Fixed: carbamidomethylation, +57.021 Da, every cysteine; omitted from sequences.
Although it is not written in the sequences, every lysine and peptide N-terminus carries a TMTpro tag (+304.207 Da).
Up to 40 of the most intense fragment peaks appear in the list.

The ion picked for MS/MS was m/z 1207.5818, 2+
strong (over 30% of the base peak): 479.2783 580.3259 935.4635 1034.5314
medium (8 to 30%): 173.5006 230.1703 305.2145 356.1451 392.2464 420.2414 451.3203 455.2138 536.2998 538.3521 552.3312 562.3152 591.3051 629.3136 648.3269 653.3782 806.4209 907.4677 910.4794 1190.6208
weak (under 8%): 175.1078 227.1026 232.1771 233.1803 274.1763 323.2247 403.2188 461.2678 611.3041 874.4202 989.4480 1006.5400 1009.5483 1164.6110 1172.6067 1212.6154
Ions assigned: {"intact tag": 305.21, "a1": 392.25, "b1": 420.24, "y1": 451.32, "y2": 538.35, "b3": 591.31, "b4": 648.33, "y3": 653.38, "b6": 874.42, "y6": 910.48, "b7": 989.45, "y7": 1009.55}
ID: DGNGPEDSNSQVGAEDSK
Probability: 99%
Error: +0.0 ppm
Intensity explained: 27%
Bonds covered: 10 of 17
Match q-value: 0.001
Source protein: Opioid growth factor receptor (Ogfr, Q9QXY4)
Residues: 464-481
Protein's organism: Rattus norvegicus

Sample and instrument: The sample material stems from Rattus norvegicus. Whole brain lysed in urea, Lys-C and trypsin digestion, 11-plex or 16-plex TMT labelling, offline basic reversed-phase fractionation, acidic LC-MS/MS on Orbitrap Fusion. Conditions of this sample: material: whole brain. Cleaved with trypsin. The mass spectrometer used was Orbitrap Fusion, with HCD as the fragmentation method.